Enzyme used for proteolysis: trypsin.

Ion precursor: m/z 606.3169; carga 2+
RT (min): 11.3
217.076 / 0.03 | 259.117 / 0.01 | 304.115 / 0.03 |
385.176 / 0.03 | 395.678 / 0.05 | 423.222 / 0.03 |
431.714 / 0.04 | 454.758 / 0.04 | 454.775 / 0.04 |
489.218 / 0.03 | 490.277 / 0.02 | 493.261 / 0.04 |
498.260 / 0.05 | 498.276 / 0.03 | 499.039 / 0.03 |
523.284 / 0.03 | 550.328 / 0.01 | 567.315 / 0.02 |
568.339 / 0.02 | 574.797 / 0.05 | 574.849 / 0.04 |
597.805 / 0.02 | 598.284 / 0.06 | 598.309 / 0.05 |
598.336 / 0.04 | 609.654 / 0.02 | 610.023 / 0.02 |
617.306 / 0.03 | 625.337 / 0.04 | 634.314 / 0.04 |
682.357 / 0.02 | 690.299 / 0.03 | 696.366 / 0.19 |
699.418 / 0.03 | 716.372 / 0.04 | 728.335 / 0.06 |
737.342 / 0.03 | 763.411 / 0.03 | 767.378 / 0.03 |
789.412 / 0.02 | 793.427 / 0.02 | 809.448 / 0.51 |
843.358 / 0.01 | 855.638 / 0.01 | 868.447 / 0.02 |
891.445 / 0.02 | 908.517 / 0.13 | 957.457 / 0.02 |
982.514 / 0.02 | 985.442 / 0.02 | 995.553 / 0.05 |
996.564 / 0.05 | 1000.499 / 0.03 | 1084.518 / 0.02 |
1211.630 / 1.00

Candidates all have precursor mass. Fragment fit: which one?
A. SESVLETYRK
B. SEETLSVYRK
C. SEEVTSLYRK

A

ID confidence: very strong, 99%
Peak identities:
mz,ion
304.115,b3+
385.176,b4-H2O+
454.758,y7++
498.260,b5-H2O+
498.276,y8++
567.315,y4+
597.805,prec-NH3++
696.366,y5+
728.335,b7-H2O+
809.448,y6+
908.517,y7+
995.553,y8+
996.564,y8+ isotope
1211.630,prec+